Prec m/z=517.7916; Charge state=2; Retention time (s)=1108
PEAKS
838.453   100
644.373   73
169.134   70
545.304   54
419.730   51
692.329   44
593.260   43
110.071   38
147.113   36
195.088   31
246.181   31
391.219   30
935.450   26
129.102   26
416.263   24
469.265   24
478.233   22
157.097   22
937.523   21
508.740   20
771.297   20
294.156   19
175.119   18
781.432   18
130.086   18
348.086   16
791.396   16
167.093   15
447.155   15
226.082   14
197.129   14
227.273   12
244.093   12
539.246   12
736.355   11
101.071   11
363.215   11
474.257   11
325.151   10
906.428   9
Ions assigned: 175.119: y1; 416.263: y4; 545.304: y5; 644.373: y6; 781.432: y7; 391.219: y7 2+; 838.453: y8; 419.730: y8 2+; 937.523: y9; 469.265: y9 2+; 197.129: b2; 169.134: a2; 129.102: internal-VG-CO; 157.097: internal-VG; 167.093: internal-GH-CO; 195.088: internal-GH; 294.156: internal-VGH; 110.071: imm. H
Match: PVGHVEAGLR
Confidence in the match: 99%
Mods: none
Formula: C45H75N15O13
Theoretical neutral mass: 1033.5669 Da
Mass error: +1.7 ppm
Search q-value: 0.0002
Measured neutral mass: 1033.569 Da
Termini: one end was not made by the enzyme
Stretches of unproven order: A7-L9

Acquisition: Proteins were digested with trypsin. The fragmentation method was HCD.